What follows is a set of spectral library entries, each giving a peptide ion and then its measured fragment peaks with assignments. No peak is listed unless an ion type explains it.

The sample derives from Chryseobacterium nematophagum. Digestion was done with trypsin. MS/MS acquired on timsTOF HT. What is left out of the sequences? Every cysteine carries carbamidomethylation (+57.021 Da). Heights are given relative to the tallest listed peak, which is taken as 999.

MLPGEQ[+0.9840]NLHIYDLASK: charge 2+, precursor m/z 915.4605
305.181 11 y3
418.269 21 y4
527.211 13 internal PGEQ[+0.9840]N
533.294 11 y5
640.296 21 internal PGEQ[+0.9840]NL
696.355 28 y6
784.390 11 y14-H2O(2+)
784.880 13 y14-NH3(2+)
809.441 19 y7
946.501 25 y8
1021.478 15 b9
1059.585 11 y9
1173.624 14 y10
1302.674 12 y11
1488.734 15 y13
1568.774 32 y14-NH3
1585.790 999 y14
1698.869 40 y15
1829.913 623 precursor
Assignment confidence: 95%